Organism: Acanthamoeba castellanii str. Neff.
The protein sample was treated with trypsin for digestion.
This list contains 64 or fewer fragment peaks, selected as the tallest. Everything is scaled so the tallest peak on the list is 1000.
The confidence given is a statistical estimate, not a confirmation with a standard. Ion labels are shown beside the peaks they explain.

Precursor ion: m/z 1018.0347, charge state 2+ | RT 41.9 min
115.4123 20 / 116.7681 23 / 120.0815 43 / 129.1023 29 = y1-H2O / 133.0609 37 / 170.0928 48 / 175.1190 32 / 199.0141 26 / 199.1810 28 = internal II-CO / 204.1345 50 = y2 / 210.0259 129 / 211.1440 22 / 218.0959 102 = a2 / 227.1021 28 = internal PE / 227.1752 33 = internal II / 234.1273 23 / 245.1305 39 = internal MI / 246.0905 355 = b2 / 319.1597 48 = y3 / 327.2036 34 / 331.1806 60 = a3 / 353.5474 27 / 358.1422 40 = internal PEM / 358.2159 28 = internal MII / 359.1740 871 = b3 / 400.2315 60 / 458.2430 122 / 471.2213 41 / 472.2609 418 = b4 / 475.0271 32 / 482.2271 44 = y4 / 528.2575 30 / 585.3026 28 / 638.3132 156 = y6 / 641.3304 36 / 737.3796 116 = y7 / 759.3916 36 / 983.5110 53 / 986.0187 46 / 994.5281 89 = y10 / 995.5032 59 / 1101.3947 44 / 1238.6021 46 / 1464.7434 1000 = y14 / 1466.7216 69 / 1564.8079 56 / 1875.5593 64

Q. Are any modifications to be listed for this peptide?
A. Yes. Present: deamidation on N17.

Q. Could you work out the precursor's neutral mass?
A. (m/z − 1.00728) × 2 = 2034.055 Da.

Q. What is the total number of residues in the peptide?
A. 19 residues in total.

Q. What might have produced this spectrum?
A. NMIIVPEMIGSIVGVYN[Deamidated]GK [0.98]

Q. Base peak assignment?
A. The signal at m/z 1464.7434 corresponds to y14, namely the last 14 residues (PEMIGSIVGVYNGK), charge 1+.

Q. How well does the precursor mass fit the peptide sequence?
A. The computed m/z is 1018.0338; the error is therefore +0.9 ppm.